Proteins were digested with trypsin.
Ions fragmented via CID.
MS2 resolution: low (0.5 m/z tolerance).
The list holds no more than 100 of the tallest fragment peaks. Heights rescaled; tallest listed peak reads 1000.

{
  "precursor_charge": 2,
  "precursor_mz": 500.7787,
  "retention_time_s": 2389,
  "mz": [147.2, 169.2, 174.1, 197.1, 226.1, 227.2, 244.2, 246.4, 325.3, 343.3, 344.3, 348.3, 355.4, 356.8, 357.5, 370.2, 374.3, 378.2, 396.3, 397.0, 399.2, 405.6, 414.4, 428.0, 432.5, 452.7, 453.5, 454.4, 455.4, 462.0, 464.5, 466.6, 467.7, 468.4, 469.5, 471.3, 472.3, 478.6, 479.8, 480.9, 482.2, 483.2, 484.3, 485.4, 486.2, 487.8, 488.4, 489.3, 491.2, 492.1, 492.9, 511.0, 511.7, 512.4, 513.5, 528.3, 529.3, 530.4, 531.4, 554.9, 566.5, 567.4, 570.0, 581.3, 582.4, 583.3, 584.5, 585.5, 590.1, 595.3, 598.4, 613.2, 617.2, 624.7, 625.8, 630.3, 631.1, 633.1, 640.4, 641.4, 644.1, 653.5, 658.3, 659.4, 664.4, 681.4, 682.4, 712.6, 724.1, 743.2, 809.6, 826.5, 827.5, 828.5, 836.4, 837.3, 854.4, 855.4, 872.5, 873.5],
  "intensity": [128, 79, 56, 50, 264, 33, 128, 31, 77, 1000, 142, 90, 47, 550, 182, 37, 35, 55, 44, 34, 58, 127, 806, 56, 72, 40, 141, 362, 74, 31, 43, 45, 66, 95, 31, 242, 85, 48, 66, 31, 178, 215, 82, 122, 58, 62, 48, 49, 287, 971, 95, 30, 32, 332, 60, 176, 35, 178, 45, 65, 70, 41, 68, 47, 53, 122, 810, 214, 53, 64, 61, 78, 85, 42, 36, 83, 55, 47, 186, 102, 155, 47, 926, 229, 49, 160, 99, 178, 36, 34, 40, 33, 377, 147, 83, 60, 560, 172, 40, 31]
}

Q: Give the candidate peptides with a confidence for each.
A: (+42.01)-MDKLQPVK 99%

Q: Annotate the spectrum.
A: y1 at 147.2 | y3 at 343.3 | y4 at 471.3 | y5 at 584.5 | y6 at 712.6 | y6 2+ at 356.8 | y7 at 827.5 | y7 2+ at 414.4 | b1 at 174.1 | b4 at 530.4 | b5 at 658.3 | b7 at 854.4 | y7-H2O at 809.6 | b3-H2O at 399.2 | b4-H2O at 512.4 | b5-H2O at 640.4 | b7-H2O at 836.4 | a7 at 826.5 | precursor-H2O 2+ at 492.1 | y4 13C at 472.3 | b4-H2O 13C at 513.5 | b4 13C at 531.4 | y5 13C at 585.5 | b5-H2O 13C at 641.4 | b5 13C at 659.4 | y7 13C at 828.5 | b7 13C at 855.4